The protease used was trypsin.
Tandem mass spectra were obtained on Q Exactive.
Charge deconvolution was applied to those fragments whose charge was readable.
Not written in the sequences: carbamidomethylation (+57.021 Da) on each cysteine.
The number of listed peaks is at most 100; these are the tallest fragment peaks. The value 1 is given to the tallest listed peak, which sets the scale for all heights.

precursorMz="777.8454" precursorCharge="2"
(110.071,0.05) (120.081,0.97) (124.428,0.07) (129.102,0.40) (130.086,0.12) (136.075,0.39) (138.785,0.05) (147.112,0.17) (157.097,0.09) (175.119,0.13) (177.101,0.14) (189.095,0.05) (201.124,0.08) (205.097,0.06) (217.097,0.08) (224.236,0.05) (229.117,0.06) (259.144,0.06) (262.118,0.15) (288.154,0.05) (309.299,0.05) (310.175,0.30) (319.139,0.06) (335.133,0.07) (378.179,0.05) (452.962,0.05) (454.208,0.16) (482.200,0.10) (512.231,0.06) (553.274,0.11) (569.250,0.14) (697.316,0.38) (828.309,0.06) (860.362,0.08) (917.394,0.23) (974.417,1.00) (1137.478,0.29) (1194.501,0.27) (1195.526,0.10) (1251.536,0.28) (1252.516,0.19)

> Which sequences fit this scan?
VGFGGYGGYGAGSDYK [near certain, 99%]

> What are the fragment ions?
imm F at 120.081, a(2) at 129.102, y(1)-NH3 at 130.086, imm Y at 136.075, y(1) at 147.112, b(2) at 157.097, GF-CO internal at 177.101, GF internal at 205.097, GFG internal at 262.118, y(2) at 310.175, GFGG internal at 319.139, GGYG internal at 335.133, y(4) at 512.231, y(5) at 569.250, y(7) at 697.316, y(9) at 917.394, y(10) at 974.417, y(11) at 1137.478, y(12) at 1194.501, y(13) at 1251.536

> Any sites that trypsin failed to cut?
None present.

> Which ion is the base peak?
The peak at m/z 974.417 is the ion y(10), which here means the last 10 residues (GGYGAGSDYK), charge 1+.

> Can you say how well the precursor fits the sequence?
m/z calculated: 777.8466. Resulting error: -1.6 ppm.

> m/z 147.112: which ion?
m/z 147.112 is assigned as y(1), that is, the last residue (K), charge 1+.